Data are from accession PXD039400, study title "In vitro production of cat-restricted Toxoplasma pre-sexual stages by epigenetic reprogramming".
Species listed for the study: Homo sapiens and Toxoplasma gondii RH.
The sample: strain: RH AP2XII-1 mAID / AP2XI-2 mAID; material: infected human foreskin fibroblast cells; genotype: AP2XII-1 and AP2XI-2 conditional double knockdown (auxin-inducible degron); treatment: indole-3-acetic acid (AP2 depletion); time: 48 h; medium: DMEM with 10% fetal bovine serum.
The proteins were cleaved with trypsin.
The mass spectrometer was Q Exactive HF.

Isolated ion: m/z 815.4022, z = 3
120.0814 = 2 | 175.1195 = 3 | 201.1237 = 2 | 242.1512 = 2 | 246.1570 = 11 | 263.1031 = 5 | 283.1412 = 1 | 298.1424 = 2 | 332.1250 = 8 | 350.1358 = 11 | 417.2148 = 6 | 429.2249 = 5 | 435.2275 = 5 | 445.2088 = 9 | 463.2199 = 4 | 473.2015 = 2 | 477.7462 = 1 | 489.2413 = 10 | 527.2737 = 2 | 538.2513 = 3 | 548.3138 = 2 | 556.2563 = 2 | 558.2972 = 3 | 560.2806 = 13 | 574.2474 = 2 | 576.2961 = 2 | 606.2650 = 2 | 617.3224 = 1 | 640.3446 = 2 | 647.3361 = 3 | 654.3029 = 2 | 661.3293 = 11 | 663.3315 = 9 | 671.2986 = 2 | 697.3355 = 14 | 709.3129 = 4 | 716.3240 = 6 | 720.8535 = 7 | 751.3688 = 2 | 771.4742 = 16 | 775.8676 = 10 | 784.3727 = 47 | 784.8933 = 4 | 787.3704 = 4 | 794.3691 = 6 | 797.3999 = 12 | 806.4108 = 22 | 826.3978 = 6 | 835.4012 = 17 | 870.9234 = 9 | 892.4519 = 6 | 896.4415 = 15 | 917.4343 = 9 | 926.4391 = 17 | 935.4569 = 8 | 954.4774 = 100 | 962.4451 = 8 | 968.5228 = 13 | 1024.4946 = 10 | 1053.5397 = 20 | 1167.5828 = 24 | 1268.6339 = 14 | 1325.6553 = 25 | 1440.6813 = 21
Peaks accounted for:
120.0814: imm(F)
175.1195: y1
201.1237: int. SL
242.1512: int. IQ
246.1570: y2
263.1031: b2
332.1250: b3-H2O
350.1358: b3
435.2275: a4
445.2088: b4-H2O
463.2199: b4
477.7462: y10^2
489.2413: y5
527.2737: y11^2
558.2972: b5-H2O
560.2806: y6
576.2961: b5
663.3315: y14^2
697.3355: y7
720.8535: y15^2
775.8676: y16-H2O^2
784.3727: y8
826.3978: y17-H2O^2
835.4012: y17^2
870.9234: y18^2
926.4391: y19-NH3^2
954.4774: y10
1053.5397: y11
1167.5828: y12
1268.6339: y13
1325.6553: y14
1440.6813: y15
Putative peptide: FDSLIQATQDGTNVGISHAGADAR (0.99)
Modifications: none; Chemical formula: C102H162N32O38; Calculated monoisotopic mass: 2443.1728 Da; Matched intensity: 69%; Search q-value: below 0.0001; Source protein: Methionine aminopeptidase 2 (BN1205_106770, V4Z0S4); Organism: Toxoplasma gondii